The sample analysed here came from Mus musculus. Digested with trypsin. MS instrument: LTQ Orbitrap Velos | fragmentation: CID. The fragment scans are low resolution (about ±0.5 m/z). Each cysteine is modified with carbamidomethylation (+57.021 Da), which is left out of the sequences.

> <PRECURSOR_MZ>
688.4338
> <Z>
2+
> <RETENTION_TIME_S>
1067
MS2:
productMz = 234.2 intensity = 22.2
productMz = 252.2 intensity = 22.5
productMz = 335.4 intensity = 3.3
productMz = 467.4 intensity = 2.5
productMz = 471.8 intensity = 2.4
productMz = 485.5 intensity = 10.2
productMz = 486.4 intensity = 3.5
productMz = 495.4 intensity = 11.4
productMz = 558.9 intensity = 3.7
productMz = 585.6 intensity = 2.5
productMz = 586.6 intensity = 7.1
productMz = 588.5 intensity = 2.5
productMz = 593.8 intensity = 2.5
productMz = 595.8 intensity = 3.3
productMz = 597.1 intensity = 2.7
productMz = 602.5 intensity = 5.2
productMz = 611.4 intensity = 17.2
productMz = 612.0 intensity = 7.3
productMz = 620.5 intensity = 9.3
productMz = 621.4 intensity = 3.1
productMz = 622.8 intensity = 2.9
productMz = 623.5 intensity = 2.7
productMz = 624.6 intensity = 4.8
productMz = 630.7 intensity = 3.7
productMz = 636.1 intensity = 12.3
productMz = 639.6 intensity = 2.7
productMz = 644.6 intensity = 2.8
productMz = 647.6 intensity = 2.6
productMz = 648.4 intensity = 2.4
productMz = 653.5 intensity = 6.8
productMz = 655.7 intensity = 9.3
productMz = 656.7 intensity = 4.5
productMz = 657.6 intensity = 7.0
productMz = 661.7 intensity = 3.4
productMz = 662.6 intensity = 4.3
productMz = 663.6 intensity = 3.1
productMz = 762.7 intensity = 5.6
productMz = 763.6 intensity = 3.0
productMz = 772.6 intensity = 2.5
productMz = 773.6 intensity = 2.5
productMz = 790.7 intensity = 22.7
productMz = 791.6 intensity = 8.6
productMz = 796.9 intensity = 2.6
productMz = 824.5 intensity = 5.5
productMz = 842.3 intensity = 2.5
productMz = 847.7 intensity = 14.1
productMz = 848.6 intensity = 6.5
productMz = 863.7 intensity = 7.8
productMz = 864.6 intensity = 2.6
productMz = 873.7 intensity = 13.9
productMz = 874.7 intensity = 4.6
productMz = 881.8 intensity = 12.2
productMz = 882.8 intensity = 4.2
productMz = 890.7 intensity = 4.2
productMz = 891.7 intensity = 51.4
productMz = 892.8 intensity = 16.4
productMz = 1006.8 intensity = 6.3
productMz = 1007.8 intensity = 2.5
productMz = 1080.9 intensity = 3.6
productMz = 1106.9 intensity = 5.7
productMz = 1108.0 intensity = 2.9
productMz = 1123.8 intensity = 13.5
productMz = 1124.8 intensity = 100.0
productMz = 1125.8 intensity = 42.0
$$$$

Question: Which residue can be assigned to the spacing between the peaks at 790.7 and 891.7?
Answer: Here the gap is 101.0, a match for threonine (T) with its residue mass of 101.0.

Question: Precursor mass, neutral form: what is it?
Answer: Computed: 1374.853 Da. Method: (m/z − 1.00728) × 2.

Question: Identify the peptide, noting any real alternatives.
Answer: LSQR[Label:13C(6)15N(4)]PVVTPK[Label:13C(6)15N(2)]PK[Label:13C(6)15N(2)]
Reliability: 99%
Lower-ranked matches: none

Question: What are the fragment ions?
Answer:
252.2	y2
485.5	y4
486.4	y4 isotope
495.4	b4
586.6	y5
588.5	y10++
762.7	a7
772.6	b7-H2O
790.7	b7
791.6	b7 isotope
873.7	b8-H2O
881.8	y8
882.8	y8 isotope
891.7	b8
892.8	b8 isotope
1106.9	b10-H2O
1124.8	b10
1125.8	b10 isotope

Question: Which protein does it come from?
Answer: Methylcytosine dioxygenase TET1 (Tet1, Q3URK3), residues 114 to 125.